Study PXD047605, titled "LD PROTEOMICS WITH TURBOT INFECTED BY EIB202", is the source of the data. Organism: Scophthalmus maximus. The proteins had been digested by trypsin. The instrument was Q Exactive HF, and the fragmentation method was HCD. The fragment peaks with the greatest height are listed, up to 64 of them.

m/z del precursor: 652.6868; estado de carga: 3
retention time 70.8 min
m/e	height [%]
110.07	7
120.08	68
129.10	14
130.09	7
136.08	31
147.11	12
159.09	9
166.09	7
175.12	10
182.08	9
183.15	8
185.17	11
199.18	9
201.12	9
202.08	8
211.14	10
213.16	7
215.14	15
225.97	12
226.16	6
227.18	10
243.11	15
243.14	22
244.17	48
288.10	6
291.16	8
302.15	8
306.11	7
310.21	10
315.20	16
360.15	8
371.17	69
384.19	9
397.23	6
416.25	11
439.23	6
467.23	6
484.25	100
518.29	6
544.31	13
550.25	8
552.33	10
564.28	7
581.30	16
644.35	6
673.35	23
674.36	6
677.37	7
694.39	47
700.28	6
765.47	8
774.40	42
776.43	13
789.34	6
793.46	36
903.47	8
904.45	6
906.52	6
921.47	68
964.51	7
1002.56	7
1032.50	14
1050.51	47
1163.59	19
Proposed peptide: [Carbamidomethyl]-ANQLPLVIEFTEQTAPK
ID confidence: likely, 70%
Measured neutral mass: 1955.039 Da
Peak annotations:
  147.11 y1
  244.17 y2
  315.20 y3
  416.25 y4
  544.31 y5
  673.35 y6
  774.40 y7
  921.47 y8
  1050.51 y9
  1163.59 y10
  243.11 b2
  371.17 b3
  484.25 b4
  581.30 b5
  694.39 b6
  793.46 b7
  129.10 y1-18
  130.09 y1-17
  226.16 y2-18
  1032.50 y9-18
  564.28 b5-17
  776.43 b7-17
  183.15 int. LP-28
  185.17 int. LV-28
  211.14 int. LP
  213.16 int. LV
  215.14 int. IE-28
  243.14 int. IE
  310.21 int. PLV
  120.08 Imm-F